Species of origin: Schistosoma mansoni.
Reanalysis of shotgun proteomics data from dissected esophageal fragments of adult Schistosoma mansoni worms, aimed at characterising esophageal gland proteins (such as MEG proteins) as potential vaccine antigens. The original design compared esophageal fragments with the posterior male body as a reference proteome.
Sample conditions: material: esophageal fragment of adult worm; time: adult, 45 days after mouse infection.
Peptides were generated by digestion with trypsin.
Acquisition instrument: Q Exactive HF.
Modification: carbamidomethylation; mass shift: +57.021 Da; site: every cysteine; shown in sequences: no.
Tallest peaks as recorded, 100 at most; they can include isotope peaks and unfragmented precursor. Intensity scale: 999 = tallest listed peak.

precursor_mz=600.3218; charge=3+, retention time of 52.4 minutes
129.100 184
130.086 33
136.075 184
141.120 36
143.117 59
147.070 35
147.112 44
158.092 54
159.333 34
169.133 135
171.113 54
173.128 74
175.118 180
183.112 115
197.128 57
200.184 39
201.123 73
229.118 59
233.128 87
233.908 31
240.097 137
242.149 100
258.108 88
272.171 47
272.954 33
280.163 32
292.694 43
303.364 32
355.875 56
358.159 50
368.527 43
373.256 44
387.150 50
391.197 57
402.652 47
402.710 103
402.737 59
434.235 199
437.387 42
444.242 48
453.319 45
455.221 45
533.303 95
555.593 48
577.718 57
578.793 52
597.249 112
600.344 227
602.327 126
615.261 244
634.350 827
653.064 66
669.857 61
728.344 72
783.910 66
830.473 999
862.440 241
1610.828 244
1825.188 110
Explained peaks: y1-NH3 158.092; internal PV-CO 169.133; y1 175.118; internal PV 197.128; a2 201.123; b2 229.118; internal EQ-H2O 240.097; internal IQ 242.149; internal EQ 258.108; b3 358.159; internal EQE 387.150; y4 434.235; y5 533.303; b5-H2O 597.249; b5 615.261; y6 634.350; b6 728.344; y8 830.473
Candidates:
  EVEQEIIQPVTVTTGR (confidence 0.99)
Modifications: none; Molecular formula: C77H131N21O28; Calculated monoisotopic mass: 1797.9472 Da; Precursor mass error: -2.0 ppm; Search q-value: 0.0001